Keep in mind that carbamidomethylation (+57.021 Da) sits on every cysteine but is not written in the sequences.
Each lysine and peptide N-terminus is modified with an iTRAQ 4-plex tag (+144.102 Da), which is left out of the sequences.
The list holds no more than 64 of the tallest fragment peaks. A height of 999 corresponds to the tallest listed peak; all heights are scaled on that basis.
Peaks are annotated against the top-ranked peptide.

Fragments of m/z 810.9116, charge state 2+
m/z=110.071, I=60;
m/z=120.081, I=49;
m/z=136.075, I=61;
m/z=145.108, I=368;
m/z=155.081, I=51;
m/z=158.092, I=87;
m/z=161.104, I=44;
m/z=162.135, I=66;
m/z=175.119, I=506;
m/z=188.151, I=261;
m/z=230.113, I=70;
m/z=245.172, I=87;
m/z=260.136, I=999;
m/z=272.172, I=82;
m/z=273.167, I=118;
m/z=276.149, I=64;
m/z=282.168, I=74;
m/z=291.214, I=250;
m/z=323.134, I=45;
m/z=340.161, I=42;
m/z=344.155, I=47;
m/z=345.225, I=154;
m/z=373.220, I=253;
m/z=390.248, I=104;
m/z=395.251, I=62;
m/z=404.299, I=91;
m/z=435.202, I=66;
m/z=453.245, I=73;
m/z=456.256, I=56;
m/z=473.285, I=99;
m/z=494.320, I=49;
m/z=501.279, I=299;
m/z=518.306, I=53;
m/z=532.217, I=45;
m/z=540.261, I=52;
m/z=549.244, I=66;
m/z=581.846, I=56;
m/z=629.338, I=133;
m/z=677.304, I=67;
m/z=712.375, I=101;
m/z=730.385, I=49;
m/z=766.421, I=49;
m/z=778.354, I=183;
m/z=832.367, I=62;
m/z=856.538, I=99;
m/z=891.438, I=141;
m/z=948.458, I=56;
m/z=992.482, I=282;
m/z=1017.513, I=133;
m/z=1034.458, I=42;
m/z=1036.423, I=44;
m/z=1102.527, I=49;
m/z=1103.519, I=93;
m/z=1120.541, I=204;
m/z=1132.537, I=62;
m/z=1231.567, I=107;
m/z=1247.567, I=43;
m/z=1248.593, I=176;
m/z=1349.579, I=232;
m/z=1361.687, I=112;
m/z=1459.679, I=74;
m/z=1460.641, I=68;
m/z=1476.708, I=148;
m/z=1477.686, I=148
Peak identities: [(175.119, "y1"), (435.202, "y3"), (549.244, "y4"), (677.304, "y5"), (778.354, "y6"), (891.438, "y7"), (992.482, "y8"), (1120.541, "y9"), (1248.593, "y10"), (1361.687, "y11"), (260.136, "b1"), (373.220, "b2"), (501.279, "b3"), (629.338, "b4"), (730.385, "b5"), (158.092, "y1-NH3"), (532.217, "y4-NH3"), (1102.527, "y9-H2O"), (1103.519, "y9-NH3"), (1231.567, "y10-NH3"), (712.375, "b5-H2O"), (345.225, "a2"), (473.285, "a3"), (230.113, "QT internal"), (344.155, "TQN internal"), (145.108, "whole tag")]
Call: DIQQTLTQNMER (99%)
Modified residues: only the fixed ones | Molecular formula: C63[13C]3H113N20[15N]O24S | Theoretical neutral mass: 1619.8059 Da | Precursor error: +1.7 ppm | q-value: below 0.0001 | Taxon: Mus musculus | Measured neutral mass: 1619.809 Da

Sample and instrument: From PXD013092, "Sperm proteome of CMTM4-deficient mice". The specimen is from Mus musculus. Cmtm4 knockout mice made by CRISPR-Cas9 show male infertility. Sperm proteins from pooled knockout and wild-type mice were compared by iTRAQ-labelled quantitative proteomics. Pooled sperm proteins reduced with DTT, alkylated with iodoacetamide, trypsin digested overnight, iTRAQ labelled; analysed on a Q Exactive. Proteins were cut into peptides with trypsin. The data come from Q Exactive.